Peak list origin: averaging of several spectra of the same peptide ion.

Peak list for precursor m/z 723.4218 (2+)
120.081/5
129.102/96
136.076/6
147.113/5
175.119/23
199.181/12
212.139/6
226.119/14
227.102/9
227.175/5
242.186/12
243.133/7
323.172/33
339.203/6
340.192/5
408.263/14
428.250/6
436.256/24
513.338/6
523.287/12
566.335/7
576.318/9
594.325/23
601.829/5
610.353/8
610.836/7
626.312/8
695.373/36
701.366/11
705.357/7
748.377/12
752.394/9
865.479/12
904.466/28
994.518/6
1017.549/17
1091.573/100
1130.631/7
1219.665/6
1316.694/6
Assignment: LLKPELFTTVER, secure
Mods: none | Theoretical neutral mass: 1444.8290 Da | Share of listed intensity explained: 30% | Backbone bonds with an ion: 6 of 11
Marked peaks: 120.08: imm. F | 175.12: y1 | 199.18: a2 | 227.18: b2 | 340.19: int PEL | 601.83: y10-NH3 2+ | 752.39: y6 | 865.48: y7 | 994.52: y8 | 1091.57: y9 | 1219.67: y10

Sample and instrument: The sample originates from Escherichia coli. Fragment ions were generated by HCD.